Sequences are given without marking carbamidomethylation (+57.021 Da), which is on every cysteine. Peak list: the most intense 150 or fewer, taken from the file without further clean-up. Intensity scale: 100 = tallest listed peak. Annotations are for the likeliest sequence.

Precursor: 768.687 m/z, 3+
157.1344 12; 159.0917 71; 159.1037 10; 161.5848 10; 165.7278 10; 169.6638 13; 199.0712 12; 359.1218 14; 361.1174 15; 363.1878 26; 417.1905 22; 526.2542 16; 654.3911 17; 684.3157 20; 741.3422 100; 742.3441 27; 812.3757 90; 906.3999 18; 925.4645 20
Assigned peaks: 363.1878 [y3], 526.2542 [y4], 684.3157 [y6], 741.3422 [y7], 812.3757 [y8], 925.4645 [y9], 906.3999 [b7], 417.1905 [b3-18], 359.1218 [internal DQD], 361.1174 [internal CEA], 159.0917 [W immonium], 742.3441 [y7 isotope]
Best match: FTWIDQDLCEALAGGTYTDK (confidence 90%)
Calculated mass: 2303.0416 Da
Intensity explained: 84%
Bond coverage: 7 of 19
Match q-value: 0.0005
Observed mass: 2303.039 Da
Order not fixed by the main ion series: F1-D7, L8-A11, G15-T16, T18-K20

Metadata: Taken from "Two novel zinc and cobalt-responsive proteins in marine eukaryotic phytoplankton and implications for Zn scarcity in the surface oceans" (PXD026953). Experimental condition: organism: Thalassiosira pseudonana; strain: CCMP1335; material: whole cells; treatment: cobalt added (no zinc); time: log phase; medium: EDTA-buffered trace metal seawater medium. The peptides come from proteins digested with trypsin. Spectrometer: Q Exactive.